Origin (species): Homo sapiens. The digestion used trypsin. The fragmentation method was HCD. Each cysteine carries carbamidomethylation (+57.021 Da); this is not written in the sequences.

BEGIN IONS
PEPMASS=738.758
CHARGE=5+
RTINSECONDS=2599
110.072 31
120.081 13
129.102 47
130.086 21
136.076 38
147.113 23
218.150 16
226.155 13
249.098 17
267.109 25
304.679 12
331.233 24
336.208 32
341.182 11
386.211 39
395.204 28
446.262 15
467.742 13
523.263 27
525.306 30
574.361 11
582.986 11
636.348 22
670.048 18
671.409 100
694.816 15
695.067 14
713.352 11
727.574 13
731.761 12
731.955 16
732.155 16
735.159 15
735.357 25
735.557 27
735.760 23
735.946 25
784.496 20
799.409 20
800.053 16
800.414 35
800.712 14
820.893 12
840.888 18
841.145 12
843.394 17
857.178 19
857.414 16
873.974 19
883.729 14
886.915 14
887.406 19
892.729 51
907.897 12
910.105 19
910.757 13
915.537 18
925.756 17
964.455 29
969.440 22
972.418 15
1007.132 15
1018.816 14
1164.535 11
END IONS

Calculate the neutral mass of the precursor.
3688.754 Da, i.e. (m/z − 1.00728) × 5.

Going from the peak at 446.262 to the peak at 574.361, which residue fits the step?
The gap comes to 128.099. The residue that fits is lysine (K), residue mass 128.095.

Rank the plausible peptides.
#1 [Acetyl]-SHKQIYYSDKYDDEEFEYRHVMLPKDIAK (confidence 0.99)

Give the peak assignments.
{"H immonium": 110.072, "F immonium": 120.081, "y1-18": 129.102, "y1-17": 130.086, "Y immonium": 136.076, "y1": 147.113, "y2": 218.150, "internal PK": 226.155, "b2-18": 249.098, "b2": 267.109, "y3": 331.233, "y6^2": 336.208, "internal PKD": 341.182, "b3": 395.204, "y4": 446.262, "b4": 523.263, "internal PKDIA": 525.306, "y5": 574.361, "y14^3": 582.986, "b5": 636.348, "y6": 671.409, "p-18^5": 735.159, "p-17^5": 735.357, "p-17^5 iso1": 735.557, "p-17^5 iso2": 735.760, "y7": 784.496, "b6": 799.409, "y19^3": 800.053, "y14^2": 873.974, "b20^3": 892.729, "b14^2": 907.897, "y22^3": 910.105, "y8": 915.537, "b21^3": 925.756, "y23^3": 964.455, "b22^3": 969.440, "b15^2": 972.418, "b23^3": 1007.132, "y24^3": 1018.816, "b9": 1164.535}

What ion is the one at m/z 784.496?
The peak at m/z 784.496 belongs to y7, i.e. the last 7 residues (LPKDIAK), charge 1+.

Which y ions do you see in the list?
y1, y2, y3, y4, y5, y6, y7, y8, y14, y19, y22, y23 and y24.

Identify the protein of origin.
Cyclin-dependent kinases regulatory subunit 1 (CKS1B, P61024), residues 2 to 30.